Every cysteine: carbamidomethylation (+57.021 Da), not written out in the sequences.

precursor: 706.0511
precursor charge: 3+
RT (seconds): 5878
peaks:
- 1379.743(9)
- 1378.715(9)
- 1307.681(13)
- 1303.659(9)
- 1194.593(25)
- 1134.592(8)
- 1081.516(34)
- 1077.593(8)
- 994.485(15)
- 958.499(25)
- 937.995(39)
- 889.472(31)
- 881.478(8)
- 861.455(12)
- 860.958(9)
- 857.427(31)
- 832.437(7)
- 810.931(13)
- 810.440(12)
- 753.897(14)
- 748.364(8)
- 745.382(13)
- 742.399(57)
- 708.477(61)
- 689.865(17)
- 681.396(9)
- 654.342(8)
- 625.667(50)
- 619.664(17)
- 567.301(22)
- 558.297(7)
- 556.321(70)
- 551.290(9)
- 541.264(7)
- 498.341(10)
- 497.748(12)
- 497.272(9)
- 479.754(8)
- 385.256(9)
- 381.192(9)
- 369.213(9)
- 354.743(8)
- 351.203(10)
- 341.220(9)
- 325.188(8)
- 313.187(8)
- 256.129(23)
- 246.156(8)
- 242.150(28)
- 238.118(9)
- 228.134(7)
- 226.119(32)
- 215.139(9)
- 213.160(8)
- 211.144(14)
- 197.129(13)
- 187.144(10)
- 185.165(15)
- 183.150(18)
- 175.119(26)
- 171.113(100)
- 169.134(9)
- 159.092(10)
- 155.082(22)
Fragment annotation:
mz,ion
175.119,y1 +R
556.321,y5
742.399,y6 +W
857.427,y7 +D
994.485,y8 +H
497.748,y8²⁺
1081.516,y9 +S
541.264,y9²⁺
1194.593,y10 +L
1307.681,y11 +L
654.342,y11²⁺
1378.715,y12 +A
689.865,y12²⁺
753.897,y13²⁺ +Q
810.440,y14²⁺ +L
860.958,y15²⁺ +T
889.472,y16²⁺ +G
937.995,y17²⁺ +P
625.667,y17³⁺
171.113,b2 +GL
242.150,b3 +A
497.272,b6 +PGT
745.382,y13-NH3²⁺
155.082,internal PG
187.144,internal TL-CO
197.129,internal TL-H2O
215.139,internal TL
226.119,internal APG
228.134,internal NI
238.118,internal PGT-H2O
256.129,internal PGT
313.187,internal LQA
369.213,internal PGTL
159.092,imm(W)
861.455,y15²⁺ M+1
Leading candidate: GLAPGTLQALLSHDWPGNIR [0.99]
Formula: C95H150N28O27
Theoretical neutral mass: 2115.1225 Da
Mass error: +4.2 ppm
Share of listed intensity explained: 68%
Cleavages seen: 15 of 19
Taxon: Myxococcus xanthus
Order not shown by the fragments: G1-L2, P16-I19

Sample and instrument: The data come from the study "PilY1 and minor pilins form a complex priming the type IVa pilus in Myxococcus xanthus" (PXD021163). This one is from Myxococcus xanthus DK 1622. Sample details: strain: DK1622 derivative. Proteins were subjected to digestion with trypsin. Instrument used: Q Exactive.